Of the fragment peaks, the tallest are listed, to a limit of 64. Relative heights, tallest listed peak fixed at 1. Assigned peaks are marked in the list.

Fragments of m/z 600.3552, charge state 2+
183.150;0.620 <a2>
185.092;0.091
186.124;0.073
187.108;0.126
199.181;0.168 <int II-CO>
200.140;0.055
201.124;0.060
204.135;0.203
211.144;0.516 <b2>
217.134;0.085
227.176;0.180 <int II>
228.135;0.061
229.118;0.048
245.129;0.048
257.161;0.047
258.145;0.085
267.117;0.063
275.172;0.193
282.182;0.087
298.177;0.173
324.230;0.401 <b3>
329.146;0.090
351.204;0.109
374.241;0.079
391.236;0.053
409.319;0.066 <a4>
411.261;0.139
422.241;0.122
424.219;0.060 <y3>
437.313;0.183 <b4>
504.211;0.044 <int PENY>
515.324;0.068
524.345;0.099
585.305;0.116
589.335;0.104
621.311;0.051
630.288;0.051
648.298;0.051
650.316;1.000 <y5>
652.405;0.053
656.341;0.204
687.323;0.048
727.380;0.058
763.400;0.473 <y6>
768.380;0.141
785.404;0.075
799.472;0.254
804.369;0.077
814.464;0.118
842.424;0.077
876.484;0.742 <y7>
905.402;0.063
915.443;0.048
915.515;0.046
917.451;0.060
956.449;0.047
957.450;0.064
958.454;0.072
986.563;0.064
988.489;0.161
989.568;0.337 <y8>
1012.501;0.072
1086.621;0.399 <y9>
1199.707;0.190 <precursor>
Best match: IPIIIPENYK
Match probability: 0.99
Competing matches: none
Formula: C58H94N12O15
Monoisotopic mass: 1198.6962 Da
Protein: AP-3 complex subunit delta (APL5, Q08951)
Protein positions: 416-425
Taxon: Saccharomyces cerevisiae
Observed mass: 1198.696 Da

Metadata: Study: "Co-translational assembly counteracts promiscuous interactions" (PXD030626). Source species: Saccharomyces cerevisiae. The study asks whether structural motifs in yeast nucleoporins drive co-translational assembly of nuclear pore subcomplexes. Quantitative mass spectrometry of StrepII-tagged Nsp1 pull-downs compared complex composition between Nup57 wild-type and Nup57 mutant strains (alpha-beta domain deletion and CCS1 chimeras with Nup82). The proteins were cleaved with trypsin. Run on Orbitrap Fusion Lumos. Fragment m/z values are singly charged equivalents where a charge could be assigned, and as recorded otherwise.